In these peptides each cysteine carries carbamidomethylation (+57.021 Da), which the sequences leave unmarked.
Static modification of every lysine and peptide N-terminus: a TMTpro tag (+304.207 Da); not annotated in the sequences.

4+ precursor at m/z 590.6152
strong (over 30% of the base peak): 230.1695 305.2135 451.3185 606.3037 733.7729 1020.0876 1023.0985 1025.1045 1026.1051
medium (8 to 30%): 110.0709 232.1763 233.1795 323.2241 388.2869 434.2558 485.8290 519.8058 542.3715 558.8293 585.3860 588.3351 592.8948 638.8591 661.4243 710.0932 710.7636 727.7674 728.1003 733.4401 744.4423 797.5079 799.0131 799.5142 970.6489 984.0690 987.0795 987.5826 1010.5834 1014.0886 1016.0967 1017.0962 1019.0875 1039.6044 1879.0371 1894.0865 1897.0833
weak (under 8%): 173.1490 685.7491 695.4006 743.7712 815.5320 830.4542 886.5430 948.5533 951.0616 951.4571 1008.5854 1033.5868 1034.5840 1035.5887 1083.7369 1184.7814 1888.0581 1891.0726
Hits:
#1 EGDKHTLSKK [99%]
Error: -2.6 ppm | Share of listed intensity explained: 24% | Backbone bonds with an ion: 7 of 9
Ion assignments:
  451.32 y1 +K
  970.65 y3 +SK
  485.83 y3 2+
  1083.74 y4 +L
  542.37 y4 2+
  1184.78 y5 +T
  592.89 y5 2+
  661.42 y6 2+ +H
  585.39 y7 3+ +K
  434.26 b1 +E
  606.30 b3 +GD
  519.81 b4 2+ +K
  588.34 b5 2+ +H
  638.86 b6 2+ +T
  695.40 b7 2+ +L
  110.07 H immonium
  305.21 whole tag

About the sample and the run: Taxonomy: Homo sapiens. Protein digestion was performed with trypsin. Note that the data were acquired on Orbitrap Exploris 480 with HCD fragmentation.